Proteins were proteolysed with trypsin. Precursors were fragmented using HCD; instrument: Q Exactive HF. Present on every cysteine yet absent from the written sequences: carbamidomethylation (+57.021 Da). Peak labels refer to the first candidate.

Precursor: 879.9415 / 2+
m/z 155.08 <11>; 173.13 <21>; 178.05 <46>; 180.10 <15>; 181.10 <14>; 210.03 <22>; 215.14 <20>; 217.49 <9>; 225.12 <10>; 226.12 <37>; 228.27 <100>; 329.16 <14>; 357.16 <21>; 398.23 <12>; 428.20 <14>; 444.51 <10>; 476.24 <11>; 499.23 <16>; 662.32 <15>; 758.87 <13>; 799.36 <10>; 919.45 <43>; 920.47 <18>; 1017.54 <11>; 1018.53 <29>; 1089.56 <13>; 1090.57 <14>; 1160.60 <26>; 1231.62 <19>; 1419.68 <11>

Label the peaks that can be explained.
476.24: y4, 662.32: y5 +W, 919.45: y8 +GLS, 1018.53: y9 +V, 1089.56: y10 +A, 1160.60: y11 +A, 1419.68: y14 +GAM, 758.87: y15++ +P, 225.12: b2-H2O, 215.14: a2, 226.12: int PGA, 357.16: int PGAM, 428.20: int PGAMA, 499.23: int PGAMAA, 1090.57: y10 M+1

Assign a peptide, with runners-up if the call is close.
LEPGAMAAVGLSWEEAK (prob. 0.99)